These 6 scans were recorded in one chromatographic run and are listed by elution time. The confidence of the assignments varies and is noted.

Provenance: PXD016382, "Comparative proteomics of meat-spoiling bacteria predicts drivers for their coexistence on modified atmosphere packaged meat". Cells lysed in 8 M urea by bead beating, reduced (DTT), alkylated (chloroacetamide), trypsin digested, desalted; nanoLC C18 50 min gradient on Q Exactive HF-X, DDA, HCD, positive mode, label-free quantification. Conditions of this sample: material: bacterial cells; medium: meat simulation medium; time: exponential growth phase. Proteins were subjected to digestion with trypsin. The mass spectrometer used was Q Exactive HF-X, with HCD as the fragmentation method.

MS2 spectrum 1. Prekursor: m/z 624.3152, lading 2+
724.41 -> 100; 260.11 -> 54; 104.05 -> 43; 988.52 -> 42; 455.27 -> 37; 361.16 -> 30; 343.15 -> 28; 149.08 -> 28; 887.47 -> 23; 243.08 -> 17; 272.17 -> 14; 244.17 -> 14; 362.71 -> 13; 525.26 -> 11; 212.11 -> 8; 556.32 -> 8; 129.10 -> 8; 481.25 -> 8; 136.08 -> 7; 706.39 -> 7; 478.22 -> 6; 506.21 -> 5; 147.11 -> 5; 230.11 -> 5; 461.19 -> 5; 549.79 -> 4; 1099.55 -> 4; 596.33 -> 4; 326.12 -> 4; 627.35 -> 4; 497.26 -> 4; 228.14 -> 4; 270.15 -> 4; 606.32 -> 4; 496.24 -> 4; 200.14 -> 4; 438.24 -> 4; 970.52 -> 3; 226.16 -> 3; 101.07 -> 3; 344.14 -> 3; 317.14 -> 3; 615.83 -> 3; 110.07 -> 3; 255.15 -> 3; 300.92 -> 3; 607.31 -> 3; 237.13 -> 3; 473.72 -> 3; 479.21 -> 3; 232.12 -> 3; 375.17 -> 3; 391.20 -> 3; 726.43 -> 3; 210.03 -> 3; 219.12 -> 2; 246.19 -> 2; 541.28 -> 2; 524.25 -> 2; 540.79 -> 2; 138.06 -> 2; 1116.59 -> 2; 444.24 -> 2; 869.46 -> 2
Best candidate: MQTYPATPNPK (0.99)
Fragment assignments: immonium Q 101.07, immonium M 104.05, y(1)-H2O 129.10, immonium Y 136.08, y(1) 147.11, int(PN) 212.11, y(2)-H2O 226.16, int(QT) 230.11, a(2) 232.12, b(2)-NH3 243.08, y(2) 244.17, b(2) 260.11, y(5)-NH3^2+ 270.15, b(3)-H2O 343.15, b(3) 361.16, y(7)^2+ 362.71, y(4)-NH3 438.24, y(8)^2+ 444.24, y(4) 455.27, int(PATPN) 481.25, b(4)-H2O 506.21, y(10)-H2O^2+ 549.79, y(5) 556.32, y(6) 627.35, y(7)-H2O 706.39, y(7) 724.41, y(8)-H2O 869.46, y(8) 887.47, y(9) 988.52, y(10)-NH3 1099.55, y(10) 1116.59

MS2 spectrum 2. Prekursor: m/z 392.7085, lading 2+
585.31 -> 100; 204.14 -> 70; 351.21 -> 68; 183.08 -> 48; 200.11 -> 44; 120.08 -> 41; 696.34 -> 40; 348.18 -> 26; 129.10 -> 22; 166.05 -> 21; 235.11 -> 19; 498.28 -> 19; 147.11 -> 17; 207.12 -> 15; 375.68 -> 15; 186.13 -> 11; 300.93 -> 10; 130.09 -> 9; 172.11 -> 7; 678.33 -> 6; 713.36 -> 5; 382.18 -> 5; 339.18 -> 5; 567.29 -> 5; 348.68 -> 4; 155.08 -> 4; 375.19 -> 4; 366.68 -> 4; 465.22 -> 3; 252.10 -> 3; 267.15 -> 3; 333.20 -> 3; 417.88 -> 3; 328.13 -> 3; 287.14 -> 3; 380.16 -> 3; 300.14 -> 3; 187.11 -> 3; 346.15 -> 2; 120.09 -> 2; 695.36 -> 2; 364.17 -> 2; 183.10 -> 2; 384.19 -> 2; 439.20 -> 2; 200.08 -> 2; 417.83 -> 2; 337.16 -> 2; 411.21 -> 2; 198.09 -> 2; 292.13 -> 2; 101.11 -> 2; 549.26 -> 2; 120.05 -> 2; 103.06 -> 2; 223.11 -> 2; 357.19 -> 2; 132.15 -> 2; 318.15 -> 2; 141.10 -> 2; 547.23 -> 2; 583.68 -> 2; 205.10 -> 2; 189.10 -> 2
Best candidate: AQSFFGK (0.99)
Fragment assignments: immonium K 101.11, immonium F 120.08, y(1)-H2O 129.10, y(1)-NH3 130.09, y(1) 147.11, a(2) 172.11, b(2)-NH3 183.08, y(2)-H2O 186.13, y(2)-NH3 187.11, b(2) 200.11, y(2) 204.14, int(FG) 205.10, int(SF-CO) 207.12, int(SF) 235.11, b(3) 287.14, y(3)-H2O 333.20, y(6)-H2O^2+ 348.18, y(6)-NH3^2+ 348.68, y(3) 351.21, y(6)^2+ 357.19, int(SFF-H2O) 364.17, int(SFF) 382.18, parent-NH3^2+ 384.19, int(SFFG) 439.20, y(4) 498.28, y(5)-H2O 567.29, y(5) 585.31, y(6)-H2O 695.36, y(6)-NH3 696.34, y(6) 713.36

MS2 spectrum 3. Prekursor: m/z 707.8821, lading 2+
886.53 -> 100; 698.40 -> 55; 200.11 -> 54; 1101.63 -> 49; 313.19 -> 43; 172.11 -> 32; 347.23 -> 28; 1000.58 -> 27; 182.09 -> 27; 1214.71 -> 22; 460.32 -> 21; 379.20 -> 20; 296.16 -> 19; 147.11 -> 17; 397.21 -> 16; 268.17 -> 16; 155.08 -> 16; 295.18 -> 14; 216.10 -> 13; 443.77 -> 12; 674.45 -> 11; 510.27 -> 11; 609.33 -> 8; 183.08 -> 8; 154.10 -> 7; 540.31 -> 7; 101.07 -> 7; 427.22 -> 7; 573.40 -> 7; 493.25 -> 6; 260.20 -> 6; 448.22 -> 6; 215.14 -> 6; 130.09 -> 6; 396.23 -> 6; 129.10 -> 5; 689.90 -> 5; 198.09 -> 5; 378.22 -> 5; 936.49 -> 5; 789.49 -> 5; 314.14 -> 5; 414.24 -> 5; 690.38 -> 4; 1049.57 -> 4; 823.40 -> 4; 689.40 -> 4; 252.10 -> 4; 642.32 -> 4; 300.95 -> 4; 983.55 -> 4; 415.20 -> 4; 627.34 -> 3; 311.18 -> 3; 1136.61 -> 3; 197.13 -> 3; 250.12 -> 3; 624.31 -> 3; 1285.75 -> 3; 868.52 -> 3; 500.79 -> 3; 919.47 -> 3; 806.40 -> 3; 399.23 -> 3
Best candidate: NYIDILVDQGHK (0.55)
Fragment assignments: y(1)-H2O 129.10, y(1)-NH3 130.09, y(1) 147.11, a(2) 250.12

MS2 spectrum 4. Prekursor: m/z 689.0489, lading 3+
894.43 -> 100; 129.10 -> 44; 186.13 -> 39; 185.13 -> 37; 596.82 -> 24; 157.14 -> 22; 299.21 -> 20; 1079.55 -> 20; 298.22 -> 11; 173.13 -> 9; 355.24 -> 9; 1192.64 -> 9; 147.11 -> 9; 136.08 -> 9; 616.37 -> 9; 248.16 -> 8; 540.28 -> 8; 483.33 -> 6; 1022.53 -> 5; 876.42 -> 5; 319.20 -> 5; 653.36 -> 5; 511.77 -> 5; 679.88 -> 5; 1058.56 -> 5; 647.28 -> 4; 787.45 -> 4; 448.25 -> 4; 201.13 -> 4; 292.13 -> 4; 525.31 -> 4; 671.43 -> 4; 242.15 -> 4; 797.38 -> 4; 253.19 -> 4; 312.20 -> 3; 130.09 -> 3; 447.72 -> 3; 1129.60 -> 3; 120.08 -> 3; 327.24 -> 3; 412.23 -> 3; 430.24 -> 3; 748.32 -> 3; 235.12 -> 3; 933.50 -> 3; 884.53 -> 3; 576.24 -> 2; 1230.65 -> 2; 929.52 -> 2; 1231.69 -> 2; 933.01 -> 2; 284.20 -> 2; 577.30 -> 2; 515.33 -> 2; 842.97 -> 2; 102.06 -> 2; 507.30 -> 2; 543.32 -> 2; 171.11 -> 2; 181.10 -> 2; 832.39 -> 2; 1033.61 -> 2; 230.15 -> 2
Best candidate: SLYQLNDPHILSVIHSTK (0.90)
Fragment assignments: y(1)-H2O 129.10, y(1)-NH3 130.09, immonium Y 136.08, y(1) 147.11, a(2) 173.13, b(2) 201.13, y(2)-H2O 230.15, y(2) 248.16, y(11)^2+ 616.37, y(14)^2+ 787.45, y(15)-NH3^2+ 842.97, y(8) 884.53, y(16)^2+ 933.01

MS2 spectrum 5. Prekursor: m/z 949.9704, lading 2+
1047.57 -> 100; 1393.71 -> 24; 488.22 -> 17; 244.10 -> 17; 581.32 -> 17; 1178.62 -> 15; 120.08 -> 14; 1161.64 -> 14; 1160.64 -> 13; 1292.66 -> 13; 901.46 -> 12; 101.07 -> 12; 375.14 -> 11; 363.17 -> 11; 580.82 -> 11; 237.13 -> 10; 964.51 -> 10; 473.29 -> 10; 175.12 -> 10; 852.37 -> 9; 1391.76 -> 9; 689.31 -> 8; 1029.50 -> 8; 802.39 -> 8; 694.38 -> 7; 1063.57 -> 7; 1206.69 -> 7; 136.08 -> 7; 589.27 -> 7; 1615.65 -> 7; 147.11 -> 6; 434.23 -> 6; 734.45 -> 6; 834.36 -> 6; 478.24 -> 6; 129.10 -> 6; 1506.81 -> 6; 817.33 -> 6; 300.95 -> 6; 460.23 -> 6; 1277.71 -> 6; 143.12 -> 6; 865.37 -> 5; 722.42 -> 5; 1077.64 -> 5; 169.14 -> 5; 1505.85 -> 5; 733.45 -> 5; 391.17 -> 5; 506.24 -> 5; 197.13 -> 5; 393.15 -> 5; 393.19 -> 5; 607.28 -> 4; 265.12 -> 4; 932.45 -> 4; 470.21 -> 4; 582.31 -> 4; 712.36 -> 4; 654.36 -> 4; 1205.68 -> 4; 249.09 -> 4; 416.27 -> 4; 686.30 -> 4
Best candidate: GSM(+15.99)TLTNMPPMSFELVK (0.90)
Fragment assignments: immonium F 120.08, y(1)-H2O 129.10, y(1) 147.11, int(M(+15.99)T) 249.09, b(4)-H2O 375.14, b(4) 393.15, int(LTNM) 460.23, a(5) 478.24, b(5)-H2O 488.22, b(5) 506.24, b(6)-H2O 589.27, b(6) 607.28, int(PPMSFE) 689.31, y(6) 722.42, b(8)-H2O 834.36, b(8) 852.37, y(9) 1047.57, y(10) 1178.62, y(11) 1292.66, y(12) 1393.71, y(13) 1506.81

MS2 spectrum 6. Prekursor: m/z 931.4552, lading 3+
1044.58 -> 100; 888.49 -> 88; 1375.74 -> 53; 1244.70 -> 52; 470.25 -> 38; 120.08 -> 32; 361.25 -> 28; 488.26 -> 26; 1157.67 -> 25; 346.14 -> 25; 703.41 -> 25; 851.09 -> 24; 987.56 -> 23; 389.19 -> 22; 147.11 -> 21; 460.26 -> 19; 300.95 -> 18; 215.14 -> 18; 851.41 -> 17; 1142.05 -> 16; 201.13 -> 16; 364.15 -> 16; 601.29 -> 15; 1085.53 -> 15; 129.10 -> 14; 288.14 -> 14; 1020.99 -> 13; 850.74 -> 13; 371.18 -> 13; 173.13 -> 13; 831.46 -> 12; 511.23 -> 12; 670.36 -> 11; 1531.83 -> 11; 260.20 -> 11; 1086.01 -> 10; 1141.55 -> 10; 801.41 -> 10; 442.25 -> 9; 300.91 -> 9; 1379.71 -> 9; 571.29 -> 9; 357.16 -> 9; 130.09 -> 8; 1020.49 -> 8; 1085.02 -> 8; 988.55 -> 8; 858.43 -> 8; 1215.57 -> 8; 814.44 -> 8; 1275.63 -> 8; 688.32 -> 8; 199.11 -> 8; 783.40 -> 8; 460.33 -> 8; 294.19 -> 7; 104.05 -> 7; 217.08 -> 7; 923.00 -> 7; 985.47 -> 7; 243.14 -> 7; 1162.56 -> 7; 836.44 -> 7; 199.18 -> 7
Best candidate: DTFFIEAGEDIHDYLADTSTVSAFK (0.90)
Fragment assignments: immonium F 120.08, y(1)-H2O 129.10, y(1)-NH3 130.09, y(1) 147.11, b(2) 217.08, y(2) 294.19, b(3)-H2O 346.14, b(3) 364.15, b(4) 511.23, b(12)^2+ 688.32, y(19)^2+ 1020.49, y(19)^2+ M+1 1020.99, y(20)^2+ 1085.02, y(21)^2+ 1141.55, y(21)^2+ M+1 1142.05
Likely also present: SIMGVMSLGVGQGADVTIK (2+, m/z 932.00): b(2) 201.13, y(2) 260.20, y(3) 361.25, b(4) 389.19, b(5) 488.26, y(7) 703.41, y(8) 831.46, y(9) 888.49, y(10) 987.56, y(11) 1044.58, y(12) 1157.67, y(13) 1244.70, y(14) 1375.74, y(16) 1531.83